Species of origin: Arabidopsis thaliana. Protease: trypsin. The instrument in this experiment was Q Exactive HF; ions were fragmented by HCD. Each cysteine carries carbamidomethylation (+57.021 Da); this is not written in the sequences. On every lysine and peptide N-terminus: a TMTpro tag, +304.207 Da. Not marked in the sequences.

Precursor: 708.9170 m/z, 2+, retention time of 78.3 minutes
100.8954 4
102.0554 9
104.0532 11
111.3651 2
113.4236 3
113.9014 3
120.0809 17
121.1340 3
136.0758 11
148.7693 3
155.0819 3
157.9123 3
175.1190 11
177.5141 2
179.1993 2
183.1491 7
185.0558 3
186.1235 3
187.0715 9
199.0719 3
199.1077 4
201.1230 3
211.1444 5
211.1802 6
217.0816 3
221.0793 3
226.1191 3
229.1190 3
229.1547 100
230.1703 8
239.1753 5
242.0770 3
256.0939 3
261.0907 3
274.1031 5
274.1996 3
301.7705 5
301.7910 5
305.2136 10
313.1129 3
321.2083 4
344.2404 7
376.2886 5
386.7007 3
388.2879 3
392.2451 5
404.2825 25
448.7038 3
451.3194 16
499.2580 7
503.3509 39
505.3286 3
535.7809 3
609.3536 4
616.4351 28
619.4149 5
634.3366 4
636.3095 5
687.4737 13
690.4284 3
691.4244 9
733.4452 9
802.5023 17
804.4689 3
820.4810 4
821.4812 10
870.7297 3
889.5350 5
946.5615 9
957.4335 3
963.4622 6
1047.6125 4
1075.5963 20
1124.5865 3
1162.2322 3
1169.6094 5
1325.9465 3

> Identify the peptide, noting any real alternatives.
VVIADSGELPL
How sure: high, 99%
Lower-ranked matches: nothing close

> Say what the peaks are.
102.06 E immonium; 187.07 int AD; 211.14 y2-18; 229.15 y2; 256.09 int ADS-18; 274.10 int ADS; 305.21 tag ion; 376.29 a1; 404.28 b1; 503.35 b2; 616.44 b3; 687.47 b4; 802.50 b5; 889.54 b6; 946.56 b7; 1075.60 b8

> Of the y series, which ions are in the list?
y2.